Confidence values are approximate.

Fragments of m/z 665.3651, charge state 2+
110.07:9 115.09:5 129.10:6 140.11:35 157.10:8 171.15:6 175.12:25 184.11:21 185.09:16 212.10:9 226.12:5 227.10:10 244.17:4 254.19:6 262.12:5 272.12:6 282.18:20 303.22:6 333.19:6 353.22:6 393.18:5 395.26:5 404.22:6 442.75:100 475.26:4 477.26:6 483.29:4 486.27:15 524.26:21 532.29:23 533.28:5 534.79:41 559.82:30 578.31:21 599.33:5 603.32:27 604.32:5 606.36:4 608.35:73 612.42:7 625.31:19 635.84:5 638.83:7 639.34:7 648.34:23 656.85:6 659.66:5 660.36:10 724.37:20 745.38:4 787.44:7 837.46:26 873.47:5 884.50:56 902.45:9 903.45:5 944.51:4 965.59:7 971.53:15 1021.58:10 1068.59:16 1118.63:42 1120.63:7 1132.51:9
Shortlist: {"NPPK[Propionyl]LVTPHDR": "90%"}
Modifications: propionylation on K4
Explained intensity: 37%
Cleavages seen: 8 of 10
Protein: SHC-transforming protein 1 (SHC1, P29353)
Location: 318-328
Precursor neutral mass: 1328.716 Da
Stretches of unproven order: P8-D10
Assignments:
110.07 9 imm(H)
115.09 5 ?
129.10 6 ?
140.11 35 ?
157.10 8 ?
171.15 6 ?
175.12 25 y1
184.11 21 a2
185.09 16 ?
212.10 9 b2
226.12 5 ?
227.10 10 ?
244.17 4 ?
254.19 6 ?
262.12 5 ?
272.12 6 ?
282.18 20 ?
303.22 6 ?
333.19 6 ?
353.22 6 b6^2+
393.18 5 ?
395.26 5 ?
404.22 6 ?
442.75 100 ?
475.26 4 b4-H2O
477.26 6 ?
483.29 4 ?
486.27 15 ?
524.26 21 y4
532.29 23 ?
533.28 5 ?
534.79 41 ?
559.82 30 y9^2+
578.31 21 b10^2+
599.33 5 ?
603.32 27 ?
604.32 5 ?
606.36 4 b5
608.35 73 y10^2+
612.42 7 ?
625.31 19 y5
635.84 5 ?
638.83 7 ?
639.34 7 ?
648.34 23 ?
656.85 6 prec-NH3^2+
659.66 5 ?
660.36 10 ?
724.37 20 y6
745.38 4 ?
787.44 7 ?
837.46 26 y7
873.47 5 ?
884.50 56 ?
902.45 9 ?
903.45 5 ?
944.51 4 ?
965.59 7 ?
971.53 15 ?
1021.58 10 y8
1068.59 16 ?
1118.63 42 y9
1120.63 7 ?
1132.51 9 ?

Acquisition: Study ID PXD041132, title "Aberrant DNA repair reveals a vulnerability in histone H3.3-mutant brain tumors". Sample: Homo sapiens. Conditions of this sample: strain: U2OS; material: cells (histone gel bands from total extract). The peptides result from digestion with trypsin. Fragmentation was carried out by HCD, with Q Exactive HF as the instrument.